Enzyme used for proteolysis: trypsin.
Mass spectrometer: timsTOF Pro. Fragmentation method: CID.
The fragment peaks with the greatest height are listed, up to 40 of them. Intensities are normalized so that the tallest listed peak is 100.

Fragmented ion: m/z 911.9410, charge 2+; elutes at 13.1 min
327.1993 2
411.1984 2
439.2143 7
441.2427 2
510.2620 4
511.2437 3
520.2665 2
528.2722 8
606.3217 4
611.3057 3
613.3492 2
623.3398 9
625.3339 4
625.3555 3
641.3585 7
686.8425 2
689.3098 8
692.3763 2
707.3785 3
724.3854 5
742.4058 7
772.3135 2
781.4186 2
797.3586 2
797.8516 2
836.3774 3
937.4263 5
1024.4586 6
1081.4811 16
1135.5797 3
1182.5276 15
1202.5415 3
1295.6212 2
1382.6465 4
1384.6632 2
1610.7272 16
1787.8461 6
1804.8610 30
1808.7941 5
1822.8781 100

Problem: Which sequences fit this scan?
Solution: VLNNSLTGSTFSYEYK
Confidence: secure

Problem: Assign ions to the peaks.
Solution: 327.1993: b3 | 439.2143: y3 | 441.2427: b4 | 510.2620: b5-H2O | 511.2437: b5-NH3 | 528.2722: b5 | 641.3585: b6 | 689.3098: y5 | 742.4058: b7 | 781.4186: b8-H2O | 797.3586: y14-NH3^2+ | 836.3774: y6 | 937.4263: y7 | 1024.4586: y8 | 1081.4811: y9 | 1182.5276: y10 | 1295.6212: y11 | 1382.6465: y12 | 1384.6632: b13 | 1610.7272: y14 | 1822.8781: parent